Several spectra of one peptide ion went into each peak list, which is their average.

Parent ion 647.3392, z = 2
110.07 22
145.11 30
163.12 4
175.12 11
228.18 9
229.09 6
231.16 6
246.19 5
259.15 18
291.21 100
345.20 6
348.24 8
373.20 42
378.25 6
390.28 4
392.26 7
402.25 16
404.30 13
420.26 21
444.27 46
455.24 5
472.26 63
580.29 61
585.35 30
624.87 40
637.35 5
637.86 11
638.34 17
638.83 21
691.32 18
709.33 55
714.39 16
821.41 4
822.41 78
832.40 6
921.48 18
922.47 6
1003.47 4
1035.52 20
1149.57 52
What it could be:
  [+144.1021]-NNVIEC[+57.0215]EK[+144.1021] (99%)
Ions assigned: y1 at 291.21; y2 at 420.26; y3 at 580.29; y4 at 709.33; y5 at 822.41; y6 at 921.48; y7 at 1035.52; b1 at 259.15; b2 at 373.20; b3 at 472.26; b4 at 585.35; b5 at 714.39; b7 at 1003.47; y2-H2O at 402.25; y4-H2O at 691.32; b3-NH3 at 455.24; a1 at 231.16; a2 at 345.20; a3 at 444.27; parent-H2O^2 at 638.34; parent-NH3^2 at 638.83; cleaved tag at 145.11; y6 13C at 922.47

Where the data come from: Species of origin: Plasmodium falciparum. Fragmentation used: HCD.